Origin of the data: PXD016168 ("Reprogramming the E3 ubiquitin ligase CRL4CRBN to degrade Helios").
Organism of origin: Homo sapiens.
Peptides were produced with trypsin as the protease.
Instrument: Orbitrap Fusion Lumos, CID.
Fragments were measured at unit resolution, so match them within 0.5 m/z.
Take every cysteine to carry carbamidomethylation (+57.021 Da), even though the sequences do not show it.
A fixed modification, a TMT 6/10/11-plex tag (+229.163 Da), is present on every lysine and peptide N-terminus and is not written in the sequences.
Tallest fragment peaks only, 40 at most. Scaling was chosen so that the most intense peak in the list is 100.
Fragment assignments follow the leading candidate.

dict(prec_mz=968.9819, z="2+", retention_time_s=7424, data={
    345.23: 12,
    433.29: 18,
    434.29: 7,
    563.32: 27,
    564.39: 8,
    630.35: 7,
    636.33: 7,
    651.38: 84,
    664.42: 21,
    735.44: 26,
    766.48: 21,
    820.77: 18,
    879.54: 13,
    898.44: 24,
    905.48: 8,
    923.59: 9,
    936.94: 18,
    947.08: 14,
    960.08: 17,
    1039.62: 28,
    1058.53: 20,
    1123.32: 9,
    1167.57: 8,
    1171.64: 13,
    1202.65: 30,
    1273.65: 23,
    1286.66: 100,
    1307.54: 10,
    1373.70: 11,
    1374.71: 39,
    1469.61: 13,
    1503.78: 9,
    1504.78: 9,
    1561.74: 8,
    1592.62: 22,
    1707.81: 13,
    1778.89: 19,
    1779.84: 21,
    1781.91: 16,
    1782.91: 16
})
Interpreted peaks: {"y2": 433.29, "b2": 434.29, "b3": 563.32, "y3": 564.39, "a4": 636.33, "y4": 651.38, "b4": 664.42, "b5": 735.44, "y5": 766.48, "y6": 879.54, "b6": 898.44, "prec-H2O(2+)": 960.08, "y7": 1039.62, "b7": 1058.53, "b8": 1171.64, "y8": 1202.65, "y9": 1273.65, "b9": 1286.66, "b10": 1373.70, "y10": 1374.71, "y11": 1503.78, "b11": 1504.78, "b12": 1561.74}
Peptide call: GFETAYCIDSMGK
Match probability: 99%
Alternatives: none
Mods: only the fixed ones | Molecular formula: C79[13C]8H135N17[15N]2O26S2 | Monoisotopic mass: 1935.9476 Da | Error: +0.8 ppm | Explained intensity: 71% | Cleavages seen: 11 of 12 | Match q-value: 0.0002 | Protein: N-acetylgalactosaminyltransferase 7 (GALNT7, Q86SF2) | Order taken from the database: G1-F2